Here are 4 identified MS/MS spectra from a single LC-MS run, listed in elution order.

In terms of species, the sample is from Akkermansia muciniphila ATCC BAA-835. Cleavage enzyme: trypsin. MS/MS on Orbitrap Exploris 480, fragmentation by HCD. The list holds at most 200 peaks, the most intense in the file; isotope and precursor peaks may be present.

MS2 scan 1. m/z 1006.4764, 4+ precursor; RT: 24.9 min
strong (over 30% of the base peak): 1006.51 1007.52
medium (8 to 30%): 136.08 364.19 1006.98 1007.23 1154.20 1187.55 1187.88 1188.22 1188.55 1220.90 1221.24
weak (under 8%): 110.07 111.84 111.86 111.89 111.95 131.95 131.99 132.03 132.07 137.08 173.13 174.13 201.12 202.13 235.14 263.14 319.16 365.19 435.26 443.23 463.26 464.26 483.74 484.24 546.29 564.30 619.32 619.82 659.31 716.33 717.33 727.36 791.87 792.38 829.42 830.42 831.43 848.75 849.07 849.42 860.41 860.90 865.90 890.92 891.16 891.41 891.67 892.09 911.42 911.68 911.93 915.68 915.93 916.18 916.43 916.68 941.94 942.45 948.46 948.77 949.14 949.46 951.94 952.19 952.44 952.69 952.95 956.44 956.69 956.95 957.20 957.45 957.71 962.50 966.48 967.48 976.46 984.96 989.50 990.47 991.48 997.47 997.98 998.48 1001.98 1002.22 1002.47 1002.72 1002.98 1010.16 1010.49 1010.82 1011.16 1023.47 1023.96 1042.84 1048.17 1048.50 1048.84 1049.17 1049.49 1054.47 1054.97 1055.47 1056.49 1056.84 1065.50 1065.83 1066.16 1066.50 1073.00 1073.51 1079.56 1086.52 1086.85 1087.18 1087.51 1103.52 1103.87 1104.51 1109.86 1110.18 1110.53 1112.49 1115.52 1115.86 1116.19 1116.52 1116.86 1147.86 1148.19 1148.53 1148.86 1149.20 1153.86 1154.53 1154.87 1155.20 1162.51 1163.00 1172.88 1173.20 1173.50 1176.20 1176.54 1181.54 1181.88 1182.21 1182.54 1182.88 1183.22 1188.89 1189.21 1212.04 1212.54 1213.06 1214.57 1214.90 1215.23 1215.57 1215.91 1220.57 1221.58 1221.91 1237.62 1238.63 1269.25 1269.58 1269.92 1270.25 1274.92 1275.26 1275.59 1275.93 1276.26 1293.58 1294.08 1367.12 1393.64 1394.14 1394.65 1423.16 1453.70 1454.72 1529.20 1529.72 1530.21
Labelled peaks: {"443.23": "y4", "659.31": "y6", "716.33": "y7", "829.42": "y8", "966.48": "y9", "483.74": "y9^2+", "1079.56": "y10", "1237.62": "y12", "619.32": "y12^2+", "1453.70": "y14", "727.36": "y14^2+", "791.87": "y15^2+", "860.41": "y16^2+", "941.94": "y17^2+", "1023.47": "y18^2+", "1073.00": "y19^2+", "848.75": "y22^3+", "948.46": "y25^3+", "1010.16": "y27^3+", "1048.17": "y28^3+", "1086.52": "y29^3+", "1115.52": "y30^3+", "1153.86": "y31^3+", "1187.55": "y32^3+", "1220.57": "y33^3+", "915.68": "y33^4+", "1274.92": "y34^3+", "956.44": "y34^4+", "201.12": "b2", "364.19": "b3", "463.26": "b4", "564.30": "b5", "1393.64": "b24^2+", "1529.20": "b27^2+", "1065.50": "b28^3+", "546.29": "b5-H2O", "1162.51": "b11-H2O", "173.13": "a2", "435.26": "a4", "1001.98": "parent-H2O^4+", "1002.22": "parent-NH3^4+", "235.14": "YV-CO internal", "263.14": "YV internal", "110.07": "Imm-H", "136.08": "Imm-Y", "137.08": "Imm-Y M+1", "174.13": "a2 M+1", "202.13": "b2 M+1", "365.19": "b3 M+1", "464.26": "b4 M+1", "484.24": "y9^2+ M+1", "619.82": "y12^2+ M+1", "717.33": "y7 M+1", "792.38": "y15^2+ M+1", "830.42": "y8 M+1", "831.43": "y8 M+2", "915.93": "y33^4+ M+1", "916.18": "y33^4+ M+2", "916.43": "y33^4+ M+3", "956.69": "y34^4+ M+1", "956.95": "y34^4+ M+2", "957.20": "y34^4+ M+3", "967.48": "y9 M+1", "1002.47": "parent-NH3^4+ M+1", "1002.72": "parent-NH3^4+ M+2", "1002.98": "parent-NH3^4+ M+3", "1010.49": "y27^3+ M+1", "1010.82": "y27^3+ M+2", "1011.16": "y27^3+ M+3", "1023.96": "y18^2+ M+1", "1048.50": "y28^3+ M+1", "1048.84": "y28^3+ M+2", "1049.17": "y28^3+ M+3", "1065.83": "b28^3+ M+1", "1066.16": "b28^3+ M+2", "1066.50": "b28^3+ M+3", "1086.85": "y29^3+ M+1", "1087.18": "y29^3+ M+2", "1087.51": "y29^3+ M+3", "1115.86": "y30^3+ M+1", "1116.19": "y30^3+ M+2", "1116.52": "y30^3+ M+3", "1154.20": "y31^3+ M+1", "1154.53": "y31^3+ M+2", "1154.87": "y31^3+ M+3", "1187.88": "y32^3+ M+1", "1188.22": "y32^3+ M+2", "1188.55": "y32^3+ M+3", "1220.90": "y33^3+ M+1", "1221.24": "y33^3+ M+2", "1221.58": "y33^3+ M+3", "1238.63": "y12 M+1", "1275.26": "y34^3+ M+1", "1275.59": "y34^3+ M+2", "1275.93": "y34^3+ M+3", "1394.14": "b24^2+ M+1", "1394.65": "b24^2+ M+2", "1454.72": "y14 M+1", "1529.72": "b27^2+ M+1", "1530.21": "b27^2+ M+2"}
Hits:
1) SLYVTDSDNGQGLEKRDVYYHETDGTLHLGSENGPR | almost certain, 99%
Calculated mass: 4021.8678 Da
Protein match: Ig protease IdeS domain-containing protein (Amuc_0646, B2UPK6)
Precursor neutral mass: 4021.876 Da
Residues the ladder does not order: S1-L2, G10-Q11, G12-E14, K15-D17, T23-D24, G25-T26, S31-E32, N33-R36

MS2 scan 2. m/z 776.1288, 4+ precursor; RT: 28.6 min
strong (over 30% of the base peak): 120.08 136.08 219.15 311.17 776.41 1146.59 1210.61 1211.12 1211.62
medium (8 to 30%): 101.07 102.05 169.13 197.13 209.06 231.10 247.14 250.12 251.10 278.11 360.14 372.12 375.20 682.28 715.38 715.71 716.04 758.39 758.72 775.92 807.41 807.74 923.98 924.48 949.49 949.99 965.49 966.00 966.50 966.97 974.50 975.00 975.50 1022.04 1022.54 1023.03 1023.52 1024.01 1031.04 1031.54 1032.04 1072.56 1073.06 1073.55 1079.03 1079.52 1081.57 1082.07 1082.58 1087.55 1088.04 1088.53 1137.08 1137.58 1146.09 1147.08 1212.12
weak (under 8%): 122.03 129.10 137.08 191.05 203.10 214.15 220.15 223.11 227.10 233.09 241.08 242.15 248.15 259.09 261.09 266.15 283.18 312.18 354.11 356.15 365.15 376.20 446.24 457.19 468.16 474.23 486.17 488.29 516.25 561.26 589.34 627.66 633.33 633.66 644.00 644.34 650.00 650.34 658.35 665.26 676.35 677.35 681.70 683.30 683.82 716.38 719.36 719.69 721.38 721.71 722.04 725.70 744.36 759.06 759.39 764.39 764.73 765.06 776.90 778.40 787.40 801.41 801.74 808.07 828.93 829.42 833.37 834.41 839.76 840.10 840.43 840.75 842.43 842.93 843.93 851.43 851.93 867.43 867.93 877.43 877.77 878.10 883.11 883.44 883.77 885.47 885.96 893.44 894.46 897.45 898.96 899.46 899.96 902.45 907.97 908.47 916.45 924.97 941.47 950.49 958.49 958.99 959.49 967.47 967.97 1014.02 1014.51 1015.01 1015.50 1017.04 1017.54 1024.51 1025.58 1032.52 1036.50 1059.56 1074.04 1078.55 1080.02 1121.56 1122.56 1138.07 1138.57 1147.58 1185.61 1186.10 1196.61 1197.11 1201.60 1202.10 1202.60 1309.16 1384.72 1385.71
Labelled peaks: {"122.03": "y1", "209.06": "y2", "372.12": "y3", "486.17": "y4", "682.28": "y6", "247.14": "b2", "375.20": "b3", "488.29": "b4", "589.34": "b5", "1384.72": "b13", "867.43": "b16^2+", "923.98": "b17^2+", "974.50": "b18^2+", "650.00": "b18^3+", "1031.04": "b19^2+", "1081.57": "b20^2+", "721.38": "b20^3+", "1146.09": "b21^2+", "764.39": "b21^3+", "1210.61": "b22^2+", "807.41": "b22^3+", "839.76": "b23^3+", "191.05": "y2-H2O", "354.11": "y3-H2O", "468.16": "y4-H2O", "665.26": "y6-NH3", "658.35": "b6-H2O", "715.38": "b7-H2O", "801.41": "b15-NH3^2+", "965.49": "b18-H2O^2+", "1022.04": "b19-H2O^2+", "1072.56": "b20-H2O^2+", "1137.08": "b21-H2O^2+", "1201.60": "b22-H2O^2+", "219.15": "a2", "169.13": "PV-CO internal", "197.13": "PV internal", "203.10": "TE-CO internal", "214.15": "QI-CO internal", "223.11": "YS-CO internal", "227.10": "EP internal", "231.10": "TE internal", "233.09": "YS-H2O internal", "241.08": "EE-H2O internal", "242.15": "QI internal", "250.12": "NY-CO internal", "251.10": "YS internal", "259.09": "EE internal", "278.11": "NY internal", "311.17": "PVN internal", "356.15": "EEP internal", "360.14": "TEE internal", "365.15": "NYS internal", "457.19": "TEEP internal", "474.23": "PVNY internal", "101.07": "Imm-Q", "102.05": "Imm-E", "120.08": "Imm-F", "136.08": "Imm-Y", "137.08": "Imm-Y M+1", "220.15": "a2 M+1", "248.15": "b2 M+1", "312.18": "PVN internal M+1", "376.20": "b3 M+1", "650.34": "b18^3+ M+1", "716.38": "b7-H2O M+1", "721.71": "b20^3+ M+1", "764.73": "b21^3+ M+1", "765.06": "b21^3+ M+2", "807.74": "b22^3+ M+1", "808.07": "b22^3+ M+2", "840.10": "b23^3+ M+1", "840.43": "b23^3+ M+2", "840.75": "b23^3+ M+3", "867.93": "b16^2+ M+1", "924.48": "b17^2+ M+1", "924.97": "b17^2+ M+2", "966.00": "b18-H2O^2+ M+1", "966.50": "b18-H2O^2+ M+2", "975.00": "b18^2+ M+1", "975.50": "b18^2+ M+2", "1022.54": "b19-H2O^2+ M+1", "1031.54": "b19^2+ M+1", "1032.04": "b19^2+ M+2", "1073.06": "b20-H2O^2+ M+1", "1082.07": "b20^2+ M+1", "1137.58": "b21-H2O^2+ M+1", "1146.59": "b21^2+ M+1", "1202.10": "b22-H2O^2+ M+1", "1202.60": "b22-H2O^2+ M+2", "1211.12": "b22^2+ M+1", "1211.62": "b22^2+ M+2", "1212.12": "b22^2+ M+3"}
Hits:
1) FVQITSGGLKESHPHDITITEEPVNYSC | almost certain, 99%
Calculated mass: 3100.4812 Da
Protein match: Inosine-5'-monophosphate dehydrogenase (guaB, B2UQ38)
Precursor neutral mass: 3100.486 Da
Residues the ladder does not order: F1-V2, S6-H13, P14-D16

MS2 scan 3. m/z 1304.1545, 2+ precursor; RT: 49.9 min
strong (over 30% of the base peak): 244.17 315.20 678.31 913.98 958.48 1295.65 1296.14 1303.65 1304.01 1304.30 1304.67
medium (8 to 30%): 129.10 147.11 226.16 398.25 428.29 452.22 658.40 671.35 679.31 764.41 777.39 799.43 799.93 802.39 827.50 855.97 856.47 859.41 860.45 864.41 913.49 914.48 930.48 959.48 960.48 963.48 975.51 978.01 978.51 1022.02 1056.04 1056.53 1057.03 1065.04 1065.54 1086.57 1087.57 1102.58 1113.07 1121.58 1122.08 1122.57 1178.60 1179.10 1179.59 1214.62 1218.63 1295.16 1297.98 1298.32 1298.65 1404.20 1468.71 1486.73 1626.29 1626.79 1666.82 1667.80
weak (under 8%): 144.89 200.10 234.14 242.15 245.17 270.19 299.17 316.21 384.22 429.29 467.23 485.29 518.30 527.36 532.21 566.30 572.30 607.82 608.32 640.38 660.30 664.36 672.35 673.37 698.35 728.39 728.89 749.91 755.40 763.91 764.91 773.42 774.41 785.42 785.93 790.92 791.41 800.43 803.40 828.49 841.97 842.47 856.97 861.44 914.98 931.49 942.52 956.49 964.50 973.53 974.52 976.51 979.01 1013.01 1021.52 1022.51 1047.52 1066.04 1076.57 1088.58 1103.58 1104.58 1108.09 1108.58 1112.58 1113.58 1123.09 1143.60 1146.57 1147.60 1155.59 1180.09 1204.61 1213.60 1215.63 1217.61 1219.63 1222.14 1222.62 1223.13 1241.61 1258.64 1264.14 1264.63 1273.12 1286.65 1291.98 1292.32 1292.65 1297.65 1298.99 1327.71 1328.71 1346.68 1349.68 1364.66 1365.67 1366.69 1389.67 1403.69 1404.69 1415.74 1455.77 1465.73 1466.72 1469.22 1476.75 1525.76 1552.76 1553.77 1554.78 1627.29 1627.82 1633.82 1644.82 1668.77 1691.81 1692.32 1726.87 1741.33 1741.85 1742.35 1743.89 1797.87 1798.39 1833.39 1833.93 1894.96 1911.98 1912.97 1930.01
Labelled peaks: {"147.11": "y1", "234.14": "y2", "452.22": "y4", "678.31": "y6", "777.39": "y7", "864.41": "y8", "963.48": "y9", "1076.57": "y10", "1147.60": "y11", "1218.63": "y12", "1349.68": "y13", "1486.73": "y14", "1633.82": "y15", "1013.01": "y18^2+", "1204.61": "y22^2+", "200.10": "b2", "299.17": "b3", "698.35": "b7", "1121.58": "b10", "1258.64": "b11", "1389.67": "b12", "1644.82": "b15", "1743.89": "b16", "1930.01": "b18", "129.10": "y1-H2O", "660.30": "y6-H2O", "1468.71": "y14-H2O", "1146.57": "y21-NH3^2+", "467.23": "b5-NH3", "566.30": "b6-NH3", "956.49": "b9-H2O", "1241.61": "b11-NH3", "1726.87": "b16-NH3", "1911.98": "b18-H2O", "1295.16": "parent-H2O^2+", "1295.65": "parent-NH3^2+", "384.22": "VQGV internal", "532.21": "PESMS internal", "679.31": "y6 M+1", "1122.57": "b10 M+1", "1219.63": "y12 M+1", "1296.14": "parent-NH3^2+ M+1", "1912.97": "b18-H2O M+1"}
Hits:
1) QAVQGVDYIFHMAALVSVPESMSK | highly likely, 95%
Calculated mass: 2606.2873 Da
Protein match: NAD-dependent epimerase/dehydratase (Amuc_0029, B2UL87)
Precursor neutral mass: 2606.294 Da
Residues the ladder does not order: Q1-A2, Q4-V6, Y8-I9, P19-E20, S21-M22
Likely co-fragmented peptide: RLQSGEMGVKGALQAAIDESSINSTFDELSDMVIAPK/3 at m/z 1303.32, with y2 244.17, b2 270.19, y3 315.20, b3 398.25, y4 428.29, b4 485.29, y5 527.36, y6 658.40, b6 671.35, b7 802.39, b8 859.41, y8 860.45, b9 958.48, b10 1086.57, y10 1102.58, b11 1143.60, y11 1217.61, b13 1327.71, b14 1455.77, y13 1465.73, y14 1552.76

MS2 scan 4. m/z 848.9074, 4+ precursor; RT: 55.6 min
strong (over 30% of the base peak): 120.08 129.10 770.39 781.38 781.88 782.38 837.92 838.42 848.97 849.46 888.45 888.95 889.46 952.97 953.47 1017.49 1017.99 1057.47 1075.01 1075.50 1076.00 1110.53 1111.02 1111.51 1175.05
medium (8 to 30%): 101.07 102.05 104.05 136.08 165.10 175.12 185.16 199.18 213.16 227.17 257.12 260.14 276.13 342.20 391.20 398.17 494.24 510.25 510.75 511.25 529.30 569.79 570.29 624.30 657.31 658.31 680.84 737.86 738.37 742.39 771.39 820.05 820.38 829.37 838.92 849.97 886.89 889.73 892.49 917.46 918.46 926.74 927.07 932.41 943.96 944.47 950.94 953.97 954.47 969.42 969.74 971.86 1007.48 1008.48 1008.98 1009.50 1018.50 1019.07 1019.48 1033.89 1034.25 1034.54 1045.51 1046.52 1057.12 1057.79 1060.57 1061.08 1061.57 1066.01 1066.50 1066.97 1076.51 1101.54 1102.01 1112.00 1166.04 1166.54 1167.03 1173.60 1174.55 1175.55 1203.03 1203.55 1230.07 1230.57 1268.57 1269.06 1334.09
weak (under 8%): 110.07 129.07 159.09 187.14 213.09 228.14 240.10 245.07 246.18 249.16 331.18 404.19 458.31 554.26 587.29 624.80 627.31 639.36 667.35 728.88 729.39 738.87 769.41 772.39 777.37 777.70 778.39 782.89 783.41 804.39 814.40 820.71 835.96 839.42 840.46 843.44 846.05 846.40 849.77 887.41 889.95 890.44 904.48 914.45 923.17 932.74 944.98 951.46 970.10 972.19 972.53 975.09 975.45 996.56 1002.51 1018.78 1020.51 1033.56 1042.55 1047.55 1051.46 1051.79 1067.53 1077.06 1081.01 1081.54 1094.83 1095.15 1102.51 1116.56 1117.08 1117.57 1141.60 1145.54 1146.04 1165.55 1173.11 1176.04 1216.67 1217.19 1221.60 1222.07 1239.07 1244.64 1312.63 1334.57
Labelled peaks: {"175.12": "y1", "1019.48": "y7", "510.25": "y7^2+", "624.30": "y9^2+", "680.84": "y10^2+", "737.86": "y11^2+", "781.38": "y12^2+", "837.92": "y13^2+", "888.45": "y14^2+", "952.97": "y15^2+", "1017.49": "y16^2+", "1075.01": "y17^2+", "1110.53": "y18^2+", "1174.55": "y19^2+", "260.14": "b2", "331.18": "b3", "494.24": "b4", "657.31": "b5", "770.39": "b6", "917.46": "b7", "1045.51": "b8", "587.29": "b9^2+", "943.96": "y15-H2O^2+", "1008.48": "y16-H2O^2+", "1066.01": "y17-H2O^2+", "1066.50": "y17-NH3^2+", "1102.01": "y18-NH3^2+", "1165.55": "y19-H2O^2+", "1166.04": "y19-NH3^2+", "1230.07": "y20-NH3^2+", "950.94": "b16-H2O^2+", "742.39": "a6", "199.18": "IL-CO internal", "227.17": "IL internal", "228.14": "NI internal", "245.07": "DE internal", "257.12": "QQ internal", "276.13": "FQ internal", "342.20": "ILD internal", "398.17": "AYY internal", "404.19": "FQQ internal", "101.07": "Imm-Q", "102.05": "Imm-E", "104.05": "Imm-M", "120.08": "Imm-F", "136.08": "Imm-Y", "159.09": "Imm-W", "510.75": "y7^2+ M+1", "511.25": "y7^2+ M+2", "624.80": "y9^2+ M+1", "658.31": "b5 M+1", "738.37": "y11^2+ M+1", "738.87": "y11^2+ M+2", "771.39": "b6 M+1", "772.39": "b6 M+2", "781.88": "y12^2+ M+1", "782.38": "y12^2+ M+2", "782.89": "y12^2+ M+3", "838.42": "y13^2+ M+1", "838.92": "y13^2+ M+2", "839.42": "y13^2+ M+3", "888.95": "y14^2+ M+1", "889.46": "y14^2+ M+2", "889.95": "y14^2+ M+3", "918.46": "b7 M+1", "944.47": "y15-H2O^2+ M+1", "944.98": "y15-H2O^2+ M+2", "953.47": "y15^2+ M+1", "953.97": "y15^2+ M+2", "954.47": "y15^2+ M+3", "1008.98": "y16-H2O^2+ M+1", "1017.99": "y16^2+ M+1", "1018.50": "y16^2+ M+2", "1046.52": "b8 M+1", "1075.50": "y17^2+ M+1", "1102.51": "y18-NH3^2+ M+1", "1166.54": "y19-NH3^2+ M+1", "1175.05": "y19^2+ M+1", "1175.55": "y19^2+ M+2", "1176.04": "y19^2+ M+3", "1230.57": "y20-NH3^2+ M+1"}
Hits:
1) MKAYYIFQQADEETISNILDWMRNQER | almost certain, 99%
Calculated mass: 3391.5965 Da
Protein match: Uncharacterized protein (Amuc_0229, B2UMC3)
Precursor neutral mass: 3391.600 Da
Residues the ladder does not order: M1-K2, L19-D20, W21-E26